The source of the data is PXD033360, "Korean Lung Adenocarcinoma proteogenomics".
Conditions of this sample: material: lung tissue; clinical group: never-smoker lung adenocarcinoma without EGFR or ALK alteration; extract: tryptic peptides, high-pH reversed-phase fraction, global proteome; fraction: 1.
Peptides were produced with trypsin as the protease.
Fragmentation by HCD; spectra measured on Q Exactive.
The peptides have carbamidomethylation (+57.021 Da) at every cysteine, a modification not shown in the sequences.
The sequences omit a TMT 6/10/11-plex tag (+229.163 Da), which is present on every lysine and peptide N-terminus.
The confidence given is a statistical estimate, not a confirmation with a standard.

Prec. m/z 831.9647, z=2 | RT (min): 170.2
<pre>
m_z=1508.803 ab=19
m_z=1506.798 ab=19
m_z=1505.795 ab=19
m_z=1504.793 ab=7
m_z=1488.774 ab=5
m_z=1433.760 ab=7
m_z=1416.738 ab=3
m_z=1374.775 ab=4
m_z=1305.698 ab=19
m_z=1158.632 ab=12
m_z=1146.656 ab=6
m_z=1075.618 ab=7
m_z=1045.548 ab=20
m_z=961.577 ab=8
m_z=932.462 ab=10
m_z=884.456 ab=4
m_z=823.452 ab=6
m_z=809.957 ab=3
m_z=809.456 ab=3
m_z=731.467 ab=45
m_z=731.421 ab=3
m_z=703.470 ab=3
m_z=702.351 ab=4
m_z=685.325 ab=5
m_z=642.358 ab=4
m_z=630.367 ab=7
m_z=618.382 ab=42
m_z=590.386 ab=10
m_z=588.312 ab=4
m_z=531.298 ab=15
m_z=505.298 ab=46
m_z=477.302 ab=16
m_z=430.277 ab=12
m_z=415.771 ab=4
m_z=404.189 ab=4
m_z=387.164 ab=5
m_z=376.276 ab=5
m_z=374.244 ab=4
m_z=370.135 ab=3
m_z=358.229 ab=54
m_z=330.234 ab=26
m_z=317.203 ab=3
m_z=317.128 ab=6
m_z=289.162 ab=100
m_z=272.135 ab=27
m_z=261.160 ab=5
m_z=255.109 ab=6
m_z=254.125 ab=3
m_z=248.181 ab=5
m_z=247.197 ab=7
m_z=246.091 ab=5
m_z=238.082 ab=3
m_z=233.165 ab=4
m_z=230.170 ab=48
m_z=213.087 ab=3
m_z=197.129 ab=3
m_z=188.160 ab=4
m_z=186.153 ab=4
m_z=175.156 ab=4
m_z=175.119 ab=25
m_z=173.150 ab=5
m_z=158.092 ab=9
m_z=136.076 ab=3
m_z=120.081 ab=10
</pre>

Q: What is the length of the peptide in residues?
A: Length: 12 residues.

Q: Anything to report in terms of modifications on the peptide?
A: No, nothing to report.

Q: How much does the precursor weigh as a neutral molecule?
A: 1661.915 Da, where the mass equals 2 times (m/z − 1.00728).

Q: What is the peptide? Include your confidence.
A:
- QFILVMNALDNR	99%

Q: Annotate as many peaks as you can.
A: {"175.119": "y1", "289.162": "y2", "404.189": "y3", "588.312": "y5", "702.351": "y6", "932.462": "y8", "1045.548": "y9", "1158.632": "y10", "1305.698": "y11", "358.229": "b1", "505.298": "b2", "618.382": "b3", "731.467": "b4", "961.577": "b6", "1075.618": "b7", "1146.656": "b8", "1374.775": "b10", "158.092": "y1-NH3", "272.135": "y2-NH3", "387.164": "y3-NH3", "685.325": "y6-NH3", "330.234": "a1", "477.302": "a2", "590.386": "a3", "703.470": "a4", "823.452": "prec-NH3²⁺", "233.165": "int. FI-CO", "246.091": "int. MN", "261.160": "int. FI", "317.128": "int. MNA", "374.244": "int. FIL", "120.081": "Imm-F", "230.170": "tag ion"}